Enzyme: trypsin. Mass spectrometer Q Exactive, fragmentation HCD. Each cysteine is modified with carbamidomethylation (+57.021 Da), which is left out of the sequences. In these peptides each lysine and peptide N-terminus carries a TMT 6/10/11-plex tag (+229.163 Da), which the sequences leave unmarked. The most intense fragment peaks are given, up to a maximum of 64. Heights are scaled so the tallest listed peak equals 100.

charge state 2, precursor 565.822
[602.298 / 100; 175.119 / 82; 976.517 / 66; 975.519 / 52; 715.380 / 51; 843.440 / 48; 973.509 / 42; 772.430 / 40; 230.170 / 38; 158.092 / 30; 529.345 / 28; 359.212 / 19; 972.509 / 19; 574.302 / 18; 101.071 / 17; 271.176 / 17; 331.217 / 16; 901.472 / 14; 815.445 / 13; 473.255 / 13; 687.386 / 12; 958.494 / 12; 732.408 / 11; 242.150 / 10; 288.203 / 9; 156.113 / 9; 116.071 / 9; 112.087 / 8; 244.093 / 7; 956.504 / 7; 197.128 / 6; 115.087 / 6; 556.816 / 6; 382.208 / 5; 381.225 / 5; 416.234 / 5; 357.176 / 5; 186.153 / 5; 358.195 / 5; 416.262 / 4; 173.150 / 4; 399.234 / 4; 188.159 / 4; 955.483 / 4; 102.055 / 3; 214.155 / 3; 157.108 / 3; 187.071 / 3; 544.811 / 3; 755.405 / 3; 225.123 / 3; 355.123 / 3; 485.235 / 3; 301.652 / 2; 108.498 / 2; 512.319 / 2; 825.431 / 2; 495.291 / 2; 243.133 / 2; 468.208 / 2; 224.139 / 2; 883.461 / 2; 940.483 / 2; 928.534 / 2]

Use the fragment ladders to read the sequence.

The neutral mass calculated from the precursor m/z 565.822 and charge 2+ is 1129.629 Da.

y series | from C-terminus | start H2O + H+ (19.018):
y1 175.119: +156.101 = R
y2 288.203: +113.084 = L/I
y3 416.262: +128.059 = Q
y4 529.345: +113.083 = L/I
y 772.430: +243.085 = a gap that could be D + Q, or E + N, or G + W
The last y ion falls 358.21 short of MH+, which corresponds to E with the terminal +229.16

From the N-terminus, the b series, with one proton (1.007) as its origin:
b1 359.212: +358.205 = E with the terminal +229.16
b2 416.234: +57.022 = G
b3 473.255: +57.021 = G
b4 602.298: +129.043 = E
b5 715.380: +113.082 = L/I
b6 843.440: +128.060 = Q
Subtract the last b ion from the whole peptide (MH+, less water): 269.19 = a gap that could be L/I + R

The peptide in the match is EGGELQLR, at 1129.629 Da by calculation. Telling L from I takes more than these masses.

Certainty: 99%
Peak identities:
m/z 175.12: y1
m/z 288.20: y2
m/z 416.26: y3
m/z 529.35: y4
m/z 772.43: y7
m/z 359.21: b1
m/z 416.23: b2
m/z 473.26: b3
m/z 602.30: b4
m/z 715.38: b5
m/z 843.44: b6
m/z 157.11: y1-H2O
m/z 158.09: y1-NH3
m/z 271.18: y2-NH3
m/z 399.23: y3-NH3
m/z 512.32: y4-NH3
m/z 755.41: y7-NH3
m/z 825.43: b6-H2O
m/z 331.22: a1
m/z 574.30: a4
m/z 687.39: a5
m/z 815.45: a6
m/z 556.82: precursor-H2O^2+
m/z 187.07: internal GE
m/z 214.16: internal LQ-CO
m/z 225.12: internal EL-H2O
m/z 242.15: internal LQ
m/z 243.13: internal EL
m/z 244.09: internal GGE
m/z 357.18: internal GGEL
m/z 101.07: Q immonium
m/z 102.06: E immonium
m/z 112.09: R-NH3 immonium
m/z 230.17: tag ion